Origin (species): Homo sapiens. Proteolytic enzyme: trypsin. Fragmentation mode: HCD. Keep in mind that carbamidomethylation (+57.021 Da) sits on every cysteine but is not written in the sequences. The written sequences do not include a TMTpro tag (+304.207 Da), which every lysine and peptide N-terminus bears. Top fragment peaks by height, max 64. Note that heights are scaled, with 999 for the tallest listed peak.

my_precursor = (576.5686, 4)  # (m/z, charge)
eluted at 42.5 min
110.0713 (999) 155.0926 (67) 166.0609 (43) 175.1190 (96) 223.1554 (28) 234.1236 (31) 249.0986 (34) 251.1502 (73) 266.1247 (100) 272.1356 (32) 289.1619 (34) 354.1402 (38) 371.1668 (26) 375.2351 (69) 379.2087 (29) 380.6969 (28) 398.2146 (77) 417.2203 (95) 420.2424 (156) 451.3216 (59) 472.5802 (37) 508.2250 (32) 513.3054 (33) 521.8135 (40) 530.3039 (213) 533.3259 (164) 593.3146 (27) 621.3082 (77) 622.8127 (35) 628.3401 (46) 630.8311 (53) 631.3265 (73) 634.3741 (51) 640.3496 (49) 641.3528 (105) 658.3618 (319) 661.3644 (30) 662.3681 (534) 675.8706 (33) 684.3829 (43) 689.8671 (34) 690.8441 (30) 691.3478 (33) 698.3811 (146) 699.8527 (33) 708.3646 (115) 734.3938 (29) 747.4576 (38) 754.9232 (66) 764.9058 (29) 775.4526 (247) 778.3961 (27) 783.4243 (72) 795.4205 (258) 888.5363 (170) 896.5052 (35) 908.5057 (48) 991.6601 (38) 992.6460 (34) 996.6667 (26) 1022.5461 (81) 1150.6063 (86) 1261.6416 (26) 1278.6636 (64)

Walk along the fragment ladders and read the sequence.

A precursor at m/z 576.5686 with charge 4+ means a neutral mass of 2302.245 Da.

y ladder as read from the C-terminus, with water plus a proton (19.018) as the base:
y1 175.1190: +156.1012 = R
y2 289.1619: +114.0429 = N
y3 417.2203: +128.0584 = Q
y4 530.3039: +113.0836 = L/I
y5 658.3618: +128.0579 = Q
y6 795.4205: +137.0587 = H
y7 908.5057: +113.0852 = L/I
y8 1022.5461: +114.0404 = N
y9 1150.6063: +128.0602 = Q
y10 1278.6636: +128.0573 = Q
From: last y ion; to: whole peptide (MH+); difference: 1024.59 = residues not identified by this step

From a start of one proton (1.007), the b ions read from the N-terminal end:
b1 420.2424: +419.2351 = D with the terminal +304.21
b2 533.3259: +113.0835 = L/I
b3 662.3681: +129.0422 = E
b4 775.4526: +113.0845 = L/I
b5 888.5363: +113.0837 = L/I

The complement of y 1278.6636 lies 137.06 from b 888.5363: H

The assignment is DLEILHQQNIHQLQNR, and calculation gives its mass as 2302.247 Da. Telling L from I takes more than these masses.

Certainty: 99%
Fragment annotation:
110.0713 Imm-H
662.3681 b3
658.3618 y5
795.4205 y6
775.4526 b4
530.3039 y4
888.5363 b5
533.3259 b2
420.2424 b1
698.3811 b9^2
708.3646 y11^2
266.1247 HQ internal
175.1190 y1
417.2203 y3
1150.6063 y9
1022.5461 y8
398.2146 y6^2
631.3265 y10-NH3^2
251.1502 LH internal
754.9232 b10^2
1278.6636 y10
634.3741 a3
908.5057 y7
747.4576 a4
472.5802 y11^3
289.1619 y2
689.8671 b9-NH3^2
699.8527 y11-NH3^2
513.3054 b6^2
508.2250 HQQN internal
272.1356 y2-NH3
764.9058 y12^2
379.2087 LHQ internal
223.1554 LH-CO internal
778.3961 y6-NH3
1261.6416 y10-NH3
371.1668 QQN internal